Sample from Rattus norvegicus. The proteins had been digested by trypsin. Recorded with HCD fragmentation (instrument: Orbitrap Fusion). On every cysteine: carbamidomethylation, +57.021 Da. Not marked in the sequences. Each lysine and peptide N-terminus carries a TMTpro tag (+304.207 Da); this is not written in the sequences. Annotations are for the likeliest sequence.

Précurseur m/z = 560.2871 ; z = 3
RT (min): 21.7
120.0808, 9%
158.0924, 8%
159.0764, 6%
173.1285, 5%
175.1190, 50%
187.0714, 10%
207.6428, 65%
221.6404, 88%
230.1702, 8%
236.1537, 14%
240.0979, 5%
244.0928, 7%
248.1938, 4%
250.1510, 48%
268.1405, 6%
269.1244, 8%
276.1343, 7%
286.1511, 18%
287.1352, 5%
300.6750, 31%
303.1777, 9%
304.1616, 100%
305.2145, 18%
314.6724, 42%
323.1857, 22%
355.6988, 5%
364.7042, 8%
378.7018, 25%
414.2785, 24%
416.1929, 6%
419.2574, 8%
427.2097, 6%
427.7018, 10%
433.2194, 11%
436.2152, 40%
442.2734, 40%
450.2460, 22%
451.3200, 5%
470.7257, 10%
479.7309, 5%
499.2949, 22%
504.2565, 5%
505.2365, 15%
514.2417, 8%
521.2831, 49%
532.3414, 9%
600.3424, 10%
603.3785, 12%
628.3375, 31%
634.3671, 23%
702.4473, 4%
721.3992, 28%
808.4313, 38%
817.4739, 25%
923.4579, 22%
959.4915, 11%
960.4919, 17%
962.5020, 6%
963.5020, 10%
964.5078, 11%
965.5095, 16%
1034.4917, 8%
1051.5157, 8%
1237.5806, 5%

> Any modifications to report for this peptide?
No.

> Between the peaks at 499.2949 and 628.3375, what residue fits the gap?
Measured gap 129.0426 versus residue mass 129.0426: a match to glutamate (E).

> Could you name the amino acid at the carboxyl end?
The residue is arginine (R).

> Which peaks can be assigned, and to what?
221.6404 [b1^2] | 175.1190 [y1] | 521.2831 [y4] | 250.1510 [b2^2] | 314.6724 [b3^2] | 436.2152 [b5^2] | 442.2734 [b1] | 808.4313 [y7] | 628.3375 [b3] | 721.3992 [y6] | 378.7018 [b4^2] | 414.2785 [a1] | 634.3671 [y5] | 923.4579 [y8] | 450.2460 [y3] | 499.2949 [b2] | 286.1511 [y2-NH3] | 305.2145 [tag ion] | 433.2194 [y3-NH3] | 427.7018 [b5-NH3^2] | 187.0714 [GE internal] | 600.3424 [a3] | 470.7257 [b6-H2O^2] | 303.1777 [y2] | 120.0808 [imm(F)] | 158.0924 [y1-NH3] | 1034.4917 [y9-NH3] | 1051.5157 [y9] | 514.2417 [b7-H2O^2] | 276.1343 [FQ internal] | 244.0928 [QD internal] | 159.0764 [GE-CO internal] | 427.2097 [b5-H2O^2] | 479.7309 [b6^2] | 504.2565 [y4-NH3] | 1237.5806 [y11]

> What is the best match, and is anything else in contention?
HGEQDSSLAFQR 0.99

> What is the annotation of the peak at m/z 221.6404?
At m/z 221.6404: b1^2, corresponding to the first residue (H), charge 2+.